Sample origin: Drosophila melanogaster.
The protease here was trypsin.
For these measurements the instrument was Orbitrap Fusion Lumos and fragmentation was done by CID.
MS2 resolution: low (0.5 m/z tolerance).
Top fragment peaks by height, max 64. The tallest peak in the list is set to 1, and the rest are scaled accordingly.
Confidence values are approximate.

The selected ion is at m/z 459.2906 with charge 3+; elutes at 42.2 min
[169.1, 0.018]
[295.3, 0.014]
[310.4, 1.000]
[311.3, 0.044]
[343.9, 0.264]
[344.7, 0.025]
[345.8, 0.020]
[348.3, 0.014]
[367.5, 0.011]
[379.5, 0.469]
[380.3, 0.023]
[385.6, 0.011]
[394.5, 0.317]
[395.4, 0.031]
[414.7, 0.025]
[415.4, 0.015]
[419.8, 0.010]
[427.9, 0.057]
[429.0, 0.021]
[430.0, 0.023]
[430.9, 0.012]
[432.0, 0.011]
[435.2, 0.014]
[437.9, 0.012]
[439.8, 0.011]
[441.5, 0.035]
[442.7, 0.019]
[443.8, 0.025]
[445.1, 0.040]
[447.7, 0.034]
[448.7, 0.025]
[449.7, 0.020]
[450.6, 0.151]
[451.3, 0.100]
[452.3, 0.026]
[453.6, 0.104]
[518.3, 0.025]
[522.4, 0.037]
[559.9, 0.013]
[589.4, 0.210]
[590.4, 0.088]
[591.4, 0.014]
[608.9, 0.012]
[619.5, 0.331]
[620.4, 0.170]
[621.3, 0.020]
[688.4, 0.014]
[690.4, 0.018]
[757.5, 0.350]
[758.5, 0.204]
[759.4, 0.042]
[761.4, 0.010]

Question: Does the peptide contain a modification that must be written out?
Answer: Reportable modification: yes; a TMTpro tag on the N-terminus and a TMTpro tag on K9.

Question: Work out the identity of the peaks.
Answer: y3++ 310.4; b6++ 379.5; b6+ 757.5; y3+ 619.5; y5++ 394.5; b5++ 343.9; b4+ 589.4; b6+ 13C 758.5; y3+ 13C 620.4; p-H2O+++ 453.6; y1+ 451.3; b4+ 13C 590.4; b7++ 427.9; y2+ 522.4; y1+ 13C 452.3; b3+ 518.3; y6++ 430.0

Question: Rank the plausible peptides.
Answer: [TMTpro]-AAAAPAPAK[TMTpro]
Reliability: confident, 99%

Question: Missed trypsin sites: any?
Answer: It has none.